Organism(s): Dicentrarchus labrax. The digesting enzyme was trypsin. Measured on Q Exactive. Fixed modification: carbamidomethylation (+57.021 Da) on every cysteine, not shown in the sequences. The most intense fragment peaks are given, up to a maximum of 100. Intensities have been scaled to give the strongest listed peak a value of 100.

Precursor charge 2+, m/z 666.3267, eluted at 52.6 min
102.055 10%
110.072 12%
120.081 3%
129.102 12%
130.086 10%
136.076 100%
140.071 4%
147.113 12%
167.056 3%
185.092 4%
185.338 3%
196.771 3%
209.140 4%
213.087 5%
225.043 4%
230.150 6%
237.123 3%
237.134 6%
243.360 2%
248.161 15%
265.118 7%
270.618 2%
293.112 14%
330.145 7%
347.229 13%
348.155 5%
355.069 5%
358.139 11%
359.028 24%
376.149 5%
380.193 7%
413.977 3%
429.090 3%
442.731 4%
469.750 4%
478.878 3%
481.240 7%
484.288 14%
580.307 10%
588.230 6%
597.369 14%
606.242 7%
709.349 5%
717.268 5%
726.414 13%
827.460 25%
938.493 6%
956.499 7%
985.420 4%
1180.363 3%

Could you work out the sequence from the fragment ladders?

The precursor ion at m/z 666.3267 carries charge 2+, so its neutral mass is 1330.639 Da.

From the C-terminus, the y series, with water plus one proton (19.018) as its origin:
y1 147.113: +128.095 = K
y2 248.161: +101.048 = T
y3 347.229: +99.068 = V
y4 484.288: +137.059 = H
y5 597.369: +113.081 = L/I
y6 726.414: +129.045 = E
y7 827.460: +101.046 = T
y8 956.499: +129.039 = E
Remaining mass between the last y ion and MH+: 375.15 = an unread stretch

Series: b; read from: N-terminus; start: a proton (1.007):
b2 213.087: +212.080 = a gap that may be D + P (this step gives no order)
b3 376.149: +163.062 = Y
b5 606.242: +230.093 = a gap that may be E + T, or M + V (this step gives no order)
b(n) 985.420: +379.178 = an unread stretch
Last b ion to whole peptide (MH+, less water): 328.22 = an unread stretch

Combined: <212.080>YETELHVTK. These steps give only the mass of each gap. L stands for leucine or isoleucine, which have the same mass.

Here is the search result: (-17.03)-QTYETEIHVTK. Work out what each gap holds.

Gap 212.080 -> (-17.03)-QT (212.080)
Calculated mass 1330.640 Da; observed 1330.639 Da.

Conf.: firm
Matched peaks: 102.055 (imm(E)) | 110.072 (imm(H)) | 129.102 (y1-18) | 130.086 (y1-17) | 136.076 (imm(Y)) | 147.113 (y1) | 185.092 (a2) | 209.140 (HV-28 internal) | 213.087 (b2) | 230.150 (y2-18) | 237.123 (TY-28 internal) | 237.134 (HV internal) | 248.161 (y2) | 265.118 (TY internal) | 293.112 (YE internal) | 347.229 (y3) | 348.155 (a3) | 358.139 (b3-18) | 376.149 (b3) | 380.193 (EIH internal) | 469.750 (y8-18^2+) | 481.240 (TEIH internal) | 484.288 (y4) | 588.230 (b5-18) | 597.369 (y5) | 606.242 (b5) | 717.268 (b6-18) | 726.414 (y6) | 827.460 (y7) | 938.493 (y8-18) | 956.499 (y8) | 985.420 (b8)